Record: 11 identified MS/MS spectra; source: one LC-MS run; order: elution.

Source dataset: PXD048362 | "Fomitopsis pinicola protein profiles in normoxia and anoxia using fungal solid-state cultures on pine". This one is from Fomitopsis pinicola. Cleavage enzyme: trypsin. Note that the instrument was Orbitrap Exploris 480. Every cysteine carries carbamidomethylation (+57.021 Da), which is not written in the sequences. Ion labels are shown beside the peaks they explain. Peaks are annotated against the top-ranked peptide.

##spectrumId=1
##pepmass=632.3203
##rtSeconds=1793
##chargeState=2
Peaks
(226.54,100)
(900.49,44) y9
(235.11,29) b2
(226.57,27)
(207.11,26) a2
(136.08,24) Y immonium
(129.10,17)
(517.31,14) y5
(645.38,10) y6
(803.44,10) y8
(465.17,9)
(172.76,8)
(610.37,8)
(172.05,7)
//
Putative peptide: YAEPSAQLSAAR (probable)
Elemental formula: C54H86N16O19 | Neutral mass: 1262.626 Da

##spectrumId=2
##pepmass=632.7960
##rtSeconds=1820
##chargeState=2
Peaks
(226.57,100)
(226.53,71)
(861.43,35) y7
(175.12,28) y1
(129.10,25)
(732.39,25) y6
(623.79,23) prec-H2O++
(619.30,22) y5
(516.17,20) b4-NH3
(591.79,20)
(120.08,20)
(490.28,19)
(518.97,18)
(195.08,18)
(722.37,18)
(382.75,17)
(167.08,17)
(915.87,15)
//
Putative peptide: QM[Oxidation]QELEDSLR (probable)
Elemental formula: C50H85N15O21S | Neutral mass: 1263.577 Da

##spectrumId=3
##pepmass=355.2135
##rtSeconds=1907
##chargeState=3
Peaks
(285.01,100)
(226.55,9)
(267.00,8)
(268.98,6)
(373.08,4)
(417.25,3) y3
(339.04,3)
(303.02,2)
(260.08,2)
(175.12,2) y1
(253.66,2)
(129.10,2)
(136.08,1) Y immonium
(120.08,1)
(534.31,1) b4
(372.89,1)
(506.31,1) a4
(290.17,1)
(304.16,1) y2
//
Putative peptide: IRTYLLER (probable)
Elemental formula: C48H82N14O13 | Neutral mass: 1062.619 Da

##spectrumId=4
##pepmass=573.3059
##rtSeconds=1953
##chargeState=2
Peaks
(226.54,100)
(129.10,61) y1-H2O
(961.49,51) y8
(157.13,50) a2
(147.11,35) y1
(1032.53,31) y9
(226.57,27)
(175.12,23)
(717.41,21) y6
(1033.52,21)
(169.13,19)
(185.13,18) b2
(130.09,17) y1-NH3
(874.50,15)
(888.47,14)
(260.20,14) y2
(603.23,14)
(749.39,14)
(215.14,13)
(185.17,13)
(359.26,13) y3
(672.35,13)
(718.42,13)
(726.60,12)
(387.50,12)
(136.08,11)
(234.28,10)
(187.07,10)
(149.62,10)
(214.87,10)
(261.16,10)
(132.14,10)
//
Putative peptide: LADETQEVLK (secure)
Elemental formula: C49H84N12O19 | Neutral mass: 1144.597 Da

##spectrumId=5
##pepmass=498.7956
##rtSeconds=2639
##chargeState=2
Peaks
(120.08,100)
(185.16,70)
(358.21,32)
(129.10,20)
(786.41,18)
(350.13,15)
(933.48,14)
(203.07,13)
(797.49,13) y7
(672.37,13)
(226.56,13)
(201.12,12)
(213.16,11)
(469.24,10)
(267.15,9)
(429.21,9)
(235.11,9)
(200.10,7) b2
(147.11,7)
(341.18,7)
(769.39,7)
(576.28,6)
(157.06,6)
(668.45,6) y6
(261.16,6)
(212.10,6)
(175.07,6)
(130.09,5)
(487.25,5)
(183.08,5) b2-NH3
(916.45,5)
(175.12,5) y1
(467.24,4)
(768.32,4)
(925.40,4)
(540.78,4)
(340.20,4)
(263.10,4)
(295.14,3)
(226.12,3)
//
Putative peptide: AQEAVPLLR (probable)
Elemental formula: C44H77N13O13 | Neutral mass: 995.577 Da
Looks chimeric with: LVSDFFNGKEPNK, charge 3, m/z 498.92; its peaks: y1 147.11, b2 213.16, y2 261.16, y3 358.21, y4 487.25, y6 672.37, y7 786.41, y8 933.48

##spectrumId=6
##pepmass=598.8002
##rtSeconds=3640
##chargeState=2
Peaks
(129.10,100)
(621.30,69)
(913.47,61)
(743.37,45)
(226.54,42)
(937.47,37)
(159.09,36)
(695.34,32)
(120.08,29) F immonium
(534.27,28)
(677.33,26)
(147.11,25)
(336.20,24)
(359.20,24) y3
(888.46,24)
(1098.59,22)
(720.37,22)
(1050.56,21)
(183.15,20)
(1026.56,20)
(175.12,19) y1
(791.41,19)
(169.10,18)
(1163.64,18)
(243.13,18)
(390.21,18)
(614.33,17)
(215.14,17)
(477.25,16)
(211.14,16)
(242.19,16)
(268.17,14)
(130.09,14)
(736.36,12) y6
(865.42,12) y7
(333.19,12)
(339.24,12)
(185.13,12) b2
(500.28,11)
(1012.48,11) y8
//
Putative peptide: IAFEVYDPSR (probable)
Elemental formula: C55H81N13O17 | Neutral mass: 1195.586 Da

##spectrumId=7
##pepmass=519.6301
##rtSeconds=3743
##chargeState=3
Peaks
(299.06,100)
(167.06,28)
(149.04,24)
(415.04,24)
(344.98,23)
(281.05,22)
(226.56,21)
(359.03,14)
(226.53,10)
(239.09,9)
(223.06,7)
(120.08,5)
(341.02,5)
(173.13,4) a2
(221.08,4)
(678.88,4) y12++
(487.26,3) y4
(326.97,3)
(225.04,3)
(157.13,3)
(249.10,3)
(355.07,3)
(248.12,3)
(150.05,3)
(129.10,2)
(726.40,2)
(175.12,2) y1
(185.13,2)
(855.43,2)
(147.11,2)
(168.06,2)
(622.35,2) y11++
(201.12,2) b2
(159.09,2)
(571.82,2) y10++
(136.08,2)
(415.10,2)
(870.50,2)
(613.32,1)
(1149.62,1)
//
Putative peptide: SILTGLLTRDPSQR (probable)
Elemental formula: C66H117N21O22 | Neutral mass: 1555.868 Da

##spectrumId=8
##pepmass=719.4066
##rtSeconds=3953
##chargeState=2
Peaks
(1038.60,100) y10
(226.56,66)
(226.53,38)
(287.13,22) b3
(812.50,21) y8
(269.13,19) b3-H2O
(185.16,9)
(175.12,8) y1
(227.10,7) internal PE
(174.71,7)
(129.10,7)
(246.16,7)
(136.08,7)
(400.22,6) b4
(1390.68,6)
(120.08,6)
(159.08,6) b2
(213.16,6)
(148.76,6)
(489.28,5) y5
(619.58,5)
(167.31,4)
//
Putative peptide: ASQLPEPIILGGSR (probable)
Elemental formula: C63H108N18O20 | Neutral mass: 1436.799 Da

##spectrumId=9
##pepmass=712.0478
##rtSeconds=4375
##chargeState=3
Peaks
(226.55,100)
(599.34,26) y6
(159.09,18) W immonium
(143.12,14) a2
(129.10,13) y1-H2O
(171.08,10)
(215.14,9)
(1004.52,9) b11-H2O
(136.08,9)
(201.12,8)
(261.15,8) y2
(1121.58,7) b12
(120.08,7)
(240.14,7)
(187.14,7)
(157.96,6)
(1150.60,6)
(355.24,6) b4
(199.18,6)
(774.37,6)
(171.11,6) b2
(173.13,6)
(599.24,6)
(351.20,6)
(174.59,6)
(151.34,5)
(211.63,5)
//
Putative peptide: GIIASGAHDVTVWDIPAAVNK (probable)
Elemental formula: C96H152N26O29 | Neutral mass: 2133.122 Da

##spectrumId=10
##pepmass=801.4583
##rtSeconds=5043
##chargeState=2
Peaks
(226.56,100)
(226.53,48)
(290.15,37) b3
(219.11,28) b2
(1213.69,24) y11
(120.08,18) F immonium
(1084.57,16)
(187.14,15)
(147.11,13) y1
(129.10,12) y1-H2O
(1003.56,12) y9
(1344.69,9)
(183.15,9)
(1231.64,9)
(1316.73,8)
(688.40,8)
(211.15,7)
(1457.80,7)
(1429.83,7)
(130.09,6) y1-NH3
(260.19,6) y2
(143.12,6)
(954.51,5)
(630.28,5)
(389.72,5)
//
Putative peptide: AFAVPIICGNTVVLK (probable)
Elemental formula: C74H124N18O19S | Neutral mass: 1600.902 Da

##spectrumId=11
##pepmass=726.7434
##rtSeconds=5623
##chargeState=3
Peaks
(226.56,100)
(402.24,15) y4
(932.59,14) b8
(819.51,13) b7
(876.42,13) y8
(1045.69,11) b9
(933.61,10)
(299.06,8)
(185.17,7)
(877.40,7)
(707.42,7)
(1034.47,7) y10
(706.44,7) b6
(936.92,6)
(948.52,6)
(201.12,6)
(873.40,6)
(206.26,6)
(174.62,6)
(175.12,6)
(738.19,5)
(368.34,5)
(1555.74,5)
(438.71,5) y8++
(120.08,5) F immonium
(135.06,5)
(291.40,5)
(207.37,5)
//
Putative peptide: RPIPLELLLVSAPDDFPTGK (probable)
Elemental formula: C101H164N24O29 | Neutral mass: 2177.208 Da